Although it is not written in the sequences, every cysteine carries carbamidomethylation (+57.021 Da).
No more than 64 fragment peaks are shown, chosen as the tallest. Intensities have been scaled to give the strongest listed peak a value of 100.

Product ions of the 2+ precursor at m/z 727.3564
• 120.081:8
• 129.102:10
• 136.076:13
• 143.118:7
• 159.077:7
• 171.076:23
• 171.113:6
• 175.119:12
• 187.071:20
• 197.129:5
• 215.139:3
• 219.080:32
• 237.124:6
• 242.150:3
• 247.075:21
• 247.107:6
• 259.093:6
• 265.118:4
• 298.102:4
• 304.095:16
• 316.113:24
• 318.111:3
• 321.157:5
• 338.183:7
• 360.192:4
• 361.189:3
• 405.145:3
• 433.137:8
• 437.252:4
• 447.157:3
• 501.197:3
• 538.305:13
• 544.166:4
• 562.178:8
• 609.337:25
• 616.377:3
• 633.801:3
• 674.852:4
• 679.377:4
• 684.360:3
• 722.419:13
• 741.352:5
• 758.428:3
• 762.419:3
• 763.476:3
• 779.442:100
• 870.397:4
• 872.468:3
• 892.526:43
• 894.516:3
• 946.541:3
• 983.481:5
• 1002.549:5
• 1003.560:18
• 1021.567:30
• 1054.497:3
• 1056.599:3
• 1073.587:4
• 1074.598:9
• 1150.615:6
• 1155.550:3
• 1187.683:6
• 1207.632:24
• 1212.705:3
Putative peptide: DMGEEIGLATVYR (99%)
Elemental formula: C62H100N16O22S
Theoretical neutral mass: 1452.6919 Da
Bond coverage: 11 of 12
From protein: Ferric uptake regulation protein (fur, P0A9B1)
Protein positions: 45-57
Organism: Escherichia coli
Measured neutral mass: 1452.698 Da
Residues the ladder does not order: D1-M2
Ions assigned: [(136.076, "Y immonium"), (143.118, "internal-IG-28"), (159.077, "internal-GE-28"), (171.113, "internal-IG"), (175.119, "y1"), (187.071, "internal-GE"), (219.080, "a2"), (242.150, "internal-GLA"), (247.075, "b2"), (259.093, "internal-EE"), (298.102, "internal-GEE-18"), (304.095, "b3"), (316.113, "internal-GEE"), (318.111, "internal-MGE"), (321.157, "y2-17"), (338.183, "y2"), (405.145, "a4"), (433.137, "b4"), (437.252, "y3"), (447.157, "internal-MGEE"), (538.305, "y4"), (544.166, "b5-18"), (562.178, "b5"), (609.337, "y5"), (722.419, "y6"), (762.419, "y7-17"), (779.442, "y7"), (892.526, "y8"), (1003.560, "y9-18"), (1021.567, "y9"), (1150.615, "y10"), (1207.632, "y11")]

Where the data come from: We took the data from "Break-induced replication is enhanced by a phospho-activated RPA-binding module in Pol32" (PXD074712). The study's record names Escherichia coli and Saccharomyces cerevisiae. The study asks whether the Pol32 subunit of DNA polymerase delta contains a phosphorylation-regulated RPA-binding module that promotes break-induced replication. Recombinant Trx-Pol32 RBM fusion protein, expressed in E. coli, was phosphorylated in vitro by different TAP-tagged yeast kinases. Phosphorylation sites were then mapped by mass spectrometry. Recorded for this sample: material: recombinant Trx-Pol32 RBM (aa 248-264) fusion protein expressed in E. coli; treatment: in vitro kinase reaction with TAP-tagged Cdc5. Proteolytic enzyme: trypsin. Mass spectrometer Orbitrap Exploris 480, fragmentation HCD.